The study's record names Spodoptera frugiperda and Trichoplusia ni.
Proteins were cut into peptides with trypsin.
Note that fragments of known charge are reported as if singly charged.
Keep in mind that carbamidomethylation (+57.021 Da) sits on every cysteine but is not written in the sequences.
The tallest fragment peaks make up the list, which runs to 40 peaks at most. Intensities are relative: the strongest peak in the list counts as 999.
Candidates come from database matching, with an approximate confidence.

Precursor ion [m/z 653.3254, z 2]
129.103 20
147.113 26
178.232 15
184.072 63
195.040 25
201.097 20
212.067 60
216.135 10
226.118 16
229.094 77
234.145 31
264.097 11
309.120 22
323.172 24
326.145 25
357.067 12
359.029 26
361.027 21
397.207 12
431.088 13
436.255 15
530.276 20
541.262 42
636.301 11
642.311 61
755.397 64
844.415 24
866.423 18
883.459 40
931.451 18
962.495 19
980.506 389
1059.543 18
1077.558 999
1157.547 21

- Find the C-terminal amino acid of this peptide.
  Residue: lysine (K).

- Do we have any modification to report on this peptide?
  No.

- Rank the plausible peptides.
  NNPPQLTGSYSK (99%)

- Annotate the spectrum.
  y1 (147.113), y2 (234.145), y3 (397.207), y5 (541.262), y6 (642.311), y7 (755.397), y8 (883.459), y9 (980.506), y10 (1077.558), b2 (229.094), b3 (326.145), y1-H2O (129.103), y2-H2O (216.135), y8-NH3 (866.423), y9-H2O (962.495), y10-H2O (1059.543), y10-H2O 2+ (530.276), b2-NH3 (212.067), b3-NH3 (309.120), a2 (201.097), internal PQ (226.118), internal PPQ (323.172), internal PPQL (436.255)

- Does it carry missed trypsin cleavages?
  None present.

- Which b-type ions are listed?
  b2 and b3.

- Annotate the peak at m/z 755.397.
  m/z 755.397 is labelled y7, which refers to the last 7 residues (LTGSYSK), charge 1+.

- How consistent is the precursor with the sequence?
  The theoretical value, m/z 653.3253, yields a relative error of +0.1 ppm.